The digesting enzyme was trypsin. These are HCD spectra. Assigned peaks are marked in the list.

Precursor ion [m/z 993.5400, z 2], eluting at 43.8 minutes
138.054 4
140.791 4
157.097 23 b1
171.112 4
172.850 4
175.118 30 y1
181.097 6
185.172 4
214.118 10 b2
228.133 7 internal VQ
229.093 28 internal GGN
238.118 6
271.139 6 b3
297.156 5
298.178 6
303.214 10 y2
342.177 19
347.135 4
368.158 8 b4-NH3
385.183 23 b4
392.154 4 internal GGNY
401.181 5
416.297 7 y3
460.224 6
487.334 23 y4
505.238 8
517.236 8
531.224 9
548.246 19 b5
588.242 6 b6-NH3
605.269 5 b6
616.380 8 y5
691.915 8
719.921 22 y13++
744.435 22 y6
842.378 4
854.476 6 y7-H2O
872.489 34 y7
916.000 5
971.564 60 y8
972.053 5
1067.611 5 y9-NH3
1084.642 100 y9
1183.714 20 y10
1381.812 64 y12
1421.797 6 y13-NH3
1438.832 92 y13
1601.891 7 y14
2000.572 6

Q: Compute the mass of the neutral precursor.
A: Applying (m/z − 1.00728) × 2 yields 1985.065 Da.

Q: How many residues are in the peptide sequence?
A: Its length is 18 residues.

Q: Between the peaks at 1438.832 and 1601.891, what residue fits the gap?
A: A gap of 163.059 fits tyrosine (Y), residue mass 163.063.

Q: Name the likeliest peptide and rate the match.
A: (carb)-LGGNYGPTVLVQQEALKR (99%)

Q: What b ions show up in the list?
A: b1, b2, b3, b4, b5 and b6.

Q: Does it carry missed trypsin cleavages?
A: 1, on the C-terminal side of K17.

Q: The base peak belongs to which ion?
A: The annotation at m/z 1084.642 is y9, which stands for the last 9 residues (LVQQEALKR), charge 1+.

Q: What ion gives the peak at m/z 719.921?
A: m/z 719.921 = y13++; the last 13 residues (GPTVLVQQEALKR), charge 2+.